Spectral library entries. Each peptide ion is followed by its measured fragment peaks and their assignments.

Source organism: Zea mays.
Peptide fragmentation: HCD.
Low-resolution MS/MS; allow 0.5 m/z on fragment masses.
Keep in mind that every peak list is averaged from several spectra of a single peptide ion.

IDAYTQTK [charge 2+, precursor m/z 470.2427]
pico m/z 156.1, int. 32
pico m/z 201.2, int. 487 (a_2)
pico m/z 212.2, int. 92 (b_2-NH3)
pico m/z 248.2, int. 244 (y_2)
pico m/z 358.2, int. 155 (y_3-H2O)
pico m/z 375.2, int. 46
pico m/z 433.2, int. 122
pico m/z 477.3, int. 554 (y_4)
pico m/z 640.4, int. 364 (y_5)
pico m/z 693.4, int. 102 (y_6-H2O)
pico m/z 694.4, int. 51
pico m/z 711.5, int. 866 (y_6)
pico m/z 712.4, int. 253 (y_6 M+1)
pico m/z 808.5, int. 165 (y_7-H2O)
pico m/z 826.5, int. 1000 (y_7)
pico m/z 827.5, int. 320 (y_7 M+1)
Match confidence: confident, 99%

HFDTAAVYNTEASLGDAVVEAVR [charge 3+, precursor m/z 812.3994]
pico m/z 285.3, int. 86 (b_2)
pico m/z 573.5, int. 317 (y_5)
pico m/z 643.4, int. 298 (b_6)
pico m/z 672.5, int. 170 (y_6)
pico m/z 686.6, int. 81
pico m/z 858.6, int. 217 (y_8)
pico m/z 905.5, int. 249 (b_8)
pico m/z 906.5, int. 97 (b_8 M+1)
pico m/z 915.6, int. 1000 (y_9)
pico m/z 916.6, int. 390 (y_9 M+1)
pico m/z 1019.5, int. 127 (b_9)
pico m/z 1028.7, int. 188 (y_10)
pico m/z 1029.7, int. 84 (y_10 M+1)
pico m/z 1097.7, int. 34 (y_11-H2O)
pico m/z 1115.7, int. 267 (y_11)
pico m/z 1120.6, int. 70 (b_10)
pico m/z 1186.7, int. 211 (y_12)
pico m/z 1187.7, int. 110 (y_12 M+1)
pico m/z 1249.6, int. 50 (b_11)
pico m/z 1389.7, int. 113 (b_13-H2O)
Match confidence: confident, 99%

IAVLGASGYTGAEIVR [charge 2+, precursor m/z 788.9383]
pico m/z 644.5, int. 180 (y_6)
pico m/z 745.5, int. 292 (y_7)
pico m/z 908.6, int. 182 (y_8)
pico m/z 965.6, int. 460 (y_9)
pico m/z 1052.6, int. 643 (y_10)
pico m/z 1053.6, int. 283 (y_10 M+1)
pico m/z 1123.7, int. 288 (y_11)
pico m/z 1180.7, int. 1000 (y_12)
pico m/z 1181.7, int. 505 (y_12 M+1)
pico m/z 1293.8, int. 316 (y_13)
pico m/z 1294.8, int. 198 (y_13 M+1)
Match confidence: confident, 99%